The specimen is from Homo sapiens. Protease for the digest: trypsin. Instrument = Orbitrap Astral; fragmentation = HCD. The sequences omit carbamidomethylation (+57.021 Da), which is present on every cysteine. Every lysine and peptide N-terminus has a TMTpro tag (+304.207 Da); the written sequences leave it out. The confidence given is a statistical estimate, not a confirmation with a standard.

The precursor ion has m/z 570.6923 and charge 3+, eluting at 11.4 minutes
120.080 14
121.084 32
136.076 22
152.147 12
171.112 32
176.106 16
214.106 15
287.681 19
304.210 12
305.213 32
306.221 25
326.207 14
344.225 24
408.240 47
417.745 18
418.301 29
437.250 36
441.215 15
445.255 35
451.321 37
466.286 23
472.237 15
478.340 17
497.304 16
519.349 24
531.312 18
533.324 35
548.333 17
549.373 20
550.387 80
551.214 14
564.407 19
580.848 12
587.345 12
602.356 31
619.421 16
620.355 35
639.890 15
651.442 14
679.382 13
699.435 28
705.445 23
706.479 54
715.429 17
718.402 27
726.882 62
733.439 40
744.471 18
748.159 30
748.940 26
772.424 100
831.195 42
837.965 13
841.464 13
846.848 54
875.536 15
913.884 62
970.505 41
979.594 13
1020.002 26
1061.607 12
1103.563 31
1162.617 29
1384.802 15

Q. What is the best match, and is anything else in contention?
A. IDSLTGLGVVK
Est. probability: 99%

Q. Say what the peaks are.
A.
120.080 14 ?
121.084 32 ?
136.076 22 ?
152.147 12 ?
171.112 32 ?
176.106 16 ?
214.106 15 ?
287.681 19 ?
304.210 12 ?
305.213 32 intact tag
306.221 25 ?
326.207 14 ?
344.225 24 ?
408.240 47 ?
417.745 18 ?
418.301 29 b1
437.250 36 ?
441.215 15 ?
445.255 35 ?
451.321 37 y1
466.286 23 ?
472.237 15 ?
478.340 17 ?
497.304 16 ?
519.349 24 ?
531.312 18 ?
533.324 35 b2
548.333 17 ?
549.373 20 ?
550.387 80 y2
551.214 14 ?
564.407 19 ?
580.848 12 ?
587.345 12 ?
602.356 31 ?
619.421 16 ?
620.355 35 b3
639.890 15 ?
651.442 14 ?
679.382 13 ?
699.435 28 ?
705.445 23 a4
706.479 54 y4
715.429 17 b4-H2O
718.402 27 ?
726.882 62 ?
733.439 40 b4
744.471 18 ?
748.159 30 ?
748.940 26 ?
772.424 100 ?
831.195 42 ?
837.965 13 ?
841.464 13 ?
846.848 54 ?
875.536 15 ?
913.884 62 ?
970.505 41 ?
979.594 13 ?
1020.002 26 ?
1061.607 12 b8
1103.563 31 ?
1162.617 29 ?
1384.802 15 ?

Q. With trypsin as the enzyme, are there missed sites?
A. None present.

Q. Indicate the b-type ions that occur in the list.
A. b1, b2, b3, b4 and b8.

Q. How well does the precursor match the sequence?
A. From the calculated m/z, 570.6934, an error of -2.0 ppm follows.